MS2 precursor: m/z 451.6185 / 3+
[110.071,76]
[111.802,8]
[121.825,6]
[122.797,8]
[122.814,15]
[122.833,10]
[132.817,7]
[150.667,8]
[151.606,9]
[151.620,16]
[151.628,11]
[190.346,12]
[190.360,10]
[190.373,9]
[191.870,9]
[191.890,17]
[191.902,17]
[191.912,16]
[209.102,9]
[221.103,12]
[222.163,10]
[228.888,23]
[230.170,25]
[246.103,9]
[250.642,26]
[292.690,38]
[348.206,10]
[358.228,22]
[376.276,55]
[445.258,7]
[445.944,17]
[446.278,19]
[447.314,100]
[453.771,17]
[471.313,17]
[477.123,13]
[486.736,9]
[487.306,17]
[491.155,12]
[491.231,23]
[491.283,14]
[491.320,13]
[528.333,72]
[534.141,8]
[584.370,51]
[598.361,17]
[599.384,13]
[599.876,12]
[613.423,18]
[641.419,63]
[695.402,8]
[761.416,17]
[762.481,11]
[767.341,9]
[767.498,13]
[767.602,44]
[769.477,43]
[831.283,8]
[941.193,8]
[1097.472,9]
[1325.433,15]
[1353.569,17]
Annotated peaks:
- 110.071: immonium H
- 209.102: int. HA
- 230.170: cleaved tag
- 292.690: y(3)^2
- 348.206: y(4)-NH3^2
- 358.228: b(1)
- 376.276: y(1)
- 445.258: b(6)-NH3^2
- 445.944: prec-NH3^3
- 446.278: prec-NH3^3 13C
- 447.314: y(2)
- 453.771: b(6)^2
- 471.313: b(2)
- 528.333: b(3)
- 584.370: y(3)
- 613.423: a(4)
- 641.419: b(4)
- 695.402: y(4)-NH3
- 769.477: b(5)
Hits:
* [+229.1629]-QIGIQHAK[+229.1629] [near certain]
Calculated monoisotopic mass: 1351.8342 Da; Explained intensity: 54%; Backbone bonds with an ion: 7 of 7; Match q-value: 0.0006; Observed mass: 1351.834 Da; Order not shown by the fragments: none

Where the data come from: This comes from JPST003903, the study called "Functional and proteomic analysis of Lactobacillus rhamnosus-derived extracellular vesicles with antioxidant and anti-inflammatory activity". Sample from Lacticaseibacillus rhamnosus. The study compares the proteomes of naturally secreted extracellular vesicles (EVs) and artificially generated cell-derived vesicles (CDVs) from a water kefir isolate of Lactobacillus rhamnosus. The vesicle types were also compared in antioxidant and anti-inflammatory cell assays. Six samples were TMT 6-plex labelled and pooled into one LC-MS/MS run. Sample conditions: strain: BS-Pro-8 (KCTC 15876BP); material: bacterial vesicles (extracellular vesicles and cell-derived vesicles, pooled); method: TMT 6-plex, nano-LC C18, Orbitrap Exploris 480; tmt channels: extracellular vesicles and cell-derived vesicles. Digestion enzyme: trypsin. The fragments were produced by HCD.